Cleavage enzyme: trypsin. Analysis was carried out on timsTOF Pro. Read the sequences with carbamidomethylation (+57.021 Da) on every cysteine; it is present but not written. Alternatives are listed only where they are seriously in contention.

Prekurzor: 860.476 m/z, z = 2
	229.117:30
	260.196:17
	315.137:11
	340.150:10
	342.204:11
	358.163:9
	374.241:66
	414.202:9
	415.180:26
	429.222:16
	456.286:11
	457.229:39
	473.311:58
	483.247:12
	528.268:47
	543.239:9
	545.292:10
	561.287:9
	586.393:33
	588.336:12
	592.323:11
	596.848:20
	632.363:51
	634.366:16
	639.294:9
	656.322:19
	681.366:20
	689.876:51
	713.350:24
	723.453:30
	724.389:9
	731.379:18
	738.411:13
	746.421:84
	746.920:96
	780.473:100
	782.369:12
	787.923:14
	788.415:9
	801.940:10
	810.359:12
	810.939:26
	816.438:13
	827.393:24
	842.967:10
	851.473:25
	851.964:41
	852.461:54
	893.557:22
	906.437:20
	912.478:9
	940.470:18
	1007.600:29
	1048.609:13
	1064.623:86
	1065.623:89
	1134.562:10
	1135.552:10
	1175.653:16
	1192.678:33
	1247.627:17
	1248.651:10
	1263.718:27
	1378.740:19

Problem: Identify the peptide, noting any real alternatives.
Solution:
  VEIDAQGNLGHIVNIK	99%

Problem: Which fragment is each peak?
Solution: 229.117 -> b2 | 260.196 -> y2 | 340.150 -> int(EID-H2O) | 342.204 -> b3 | 358.163 -> int(EID) | 374.241 -> y3 | 456.286 -> y4-NH3 | 457.229 -> b4 | 473.311 -> y4 | 528.268 -> b5 | 586.393 -> y5 | 588.336 -> y11-NH3++ | 596.848 -> y11++ | 632.363 -> y12++ | 639.294 -> b6-NH3 | 656.322 -> b6 | 681.366 -> y13-NH3++ | 689.876 -> y13++ | 713.350 -> b7 | 723.453 -> y6 | 746.421 -> y14++ | 746.920 -> y14++ 13C | 780.473 -> y7 | 801.940 -> y15-H2O++ | 810.359 -> b8-NH3 | 810.939 -> y15++ | 827.393 -> b8 | 851.473 -> precursor-H2O++ | 851.964 -> precursor-NH3++ | 852.461 -> precursor-NH3++ 13C | 893.557 -> y8 | 912.478 -> a9 | 940.470 -> b9 | 1007.600 -> y9 | 1064.623 -> y10 | 1065.623 -> y10 13C | 1134.562 -> b11 | 1175.653 -> y11-NH3 | 1192.678 -> y11 | 1247.627 -> b12 | 1263.718 -> y12 | 1378.740 -> y13

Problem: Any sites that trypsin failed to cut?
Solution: No missed sites.

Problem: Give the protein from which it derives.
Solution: Alpha-mannosidase (JYZ213_LOCUS32301, A0A815DT82, Adineta steineri), residues 592 to 607 (other genes whose proteins hold it: 6).

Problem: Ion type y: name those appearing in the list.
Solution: y2, y3, y4, y5, y6, y7, y8, y9, y10, y11, y12, y13, y14 and y15.

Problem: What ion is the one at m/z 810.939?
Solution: The signal at m/z 810.939 corresponds to y15++, namely the last 15 residues (EIDAQGNLGHIVNIK), charge 2+.